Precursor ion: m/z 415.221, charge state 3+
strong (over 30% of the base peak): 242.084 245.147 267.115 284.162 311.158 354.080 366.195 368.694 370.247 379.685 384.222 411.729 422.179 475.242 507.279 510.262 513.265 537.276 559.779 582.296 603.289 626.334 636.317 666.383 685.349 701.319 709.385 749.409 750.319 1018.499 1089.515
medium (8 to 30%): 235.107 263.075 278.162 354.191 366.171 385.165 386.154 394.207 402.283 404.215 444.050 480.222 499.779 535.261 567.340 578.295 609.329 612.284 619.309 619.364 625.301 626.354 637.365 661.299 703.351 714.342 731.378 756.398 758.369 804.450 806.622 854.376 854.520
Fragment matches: 366.20 is y6++; 394.21 is b4-H2O; 422.18 is y3; 513.27 is b5; 535.26 is y4; 609.33 is b6-NH3; 626.35 is b6; 709.39 is b7; 731.38 is y6; 804.45 is b8-H2O; 1018.50 is y9
Best match: KPGETLT[Dehydrated]LSC[Carbamidomethyl]R
Reliability: 0.70
Runners-up: KPGE[Dehydrated]TLTLSC[Carbamidomethyl]R [0.05]
These differ only in where the modification sits.
Neutral mass: 1242.641 Da

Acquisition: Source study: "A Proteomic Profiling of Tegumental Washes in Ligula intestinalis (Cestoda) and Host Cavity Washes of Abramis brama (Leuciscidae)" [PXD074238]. Recorded for this sample: extract: PBS wash with protease inhibitors. Protease: trypsin. Which instrument? timsTOF Pro.